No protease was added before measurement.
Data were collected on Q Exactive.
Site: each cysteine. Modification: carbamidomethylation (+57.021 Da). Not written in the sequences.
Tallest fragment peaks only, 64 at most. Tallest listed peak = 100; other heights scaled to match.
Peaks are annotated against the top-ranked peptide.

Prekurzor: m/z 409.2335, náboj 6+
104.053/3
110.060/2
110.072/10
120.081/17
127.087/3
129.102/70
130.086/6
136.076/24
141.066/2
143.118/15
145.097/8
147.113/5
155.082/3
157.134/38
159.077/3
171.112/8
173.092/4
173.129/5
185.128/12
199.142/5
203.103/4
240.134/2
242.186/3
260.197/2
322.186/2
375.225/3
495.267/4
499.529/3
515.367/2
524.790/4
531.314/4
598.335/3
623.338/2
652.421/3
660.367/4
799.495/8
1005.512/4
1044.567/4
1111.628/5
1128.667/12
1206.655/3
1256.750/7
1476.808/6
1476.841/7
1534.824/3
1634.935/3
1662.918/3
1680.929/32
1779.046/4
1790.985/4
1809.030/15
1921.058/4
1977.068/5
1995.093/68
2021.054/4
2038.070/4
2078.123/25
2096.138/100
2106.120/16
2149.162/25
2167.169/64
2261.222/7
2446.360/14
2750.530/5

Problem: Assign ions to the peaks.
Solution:
  2096.138 y18
  129.102 y1-H2O
  1995.093 y17
  2167.169 y19
  157.134 int AL-CO
  1680.929 y14
  2149.162 y19-H2O
  2078.123 y18-H2O
  136.076 immonium Y
  120.081 immonium F
  143.118 a2
  1809.030 y15
  185.128 int AL
  1128.667 y9
  110.072 immonium H
  145.097 int AT-CO
  171.112 b2
  799.495 y6
  1256.750 y10
  1476.841 y12
  130.086 y1-NH3
  1111.628 y9-NH3
  1977.068 y17-H2O
  147.113 y1
  1921.058 y16-NH3
  173.092 int AT
  1662.918 y14-H2O
  652.421 y5
  159.077 int TG
  155.082 int AT-H2O
  242.186 y2-H2O
  141.066 int TG-H2O
  260.197 y2
  515.367 y4

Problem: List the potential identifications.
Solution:
* VALATGEKGFGYKNSKFHRVIK [99%]

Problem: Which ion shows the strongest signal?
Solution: The peak at m/z 2096.138 is y18: the last 18 residues (TGEKGFGYKNSKFHRVIK), charge 1+.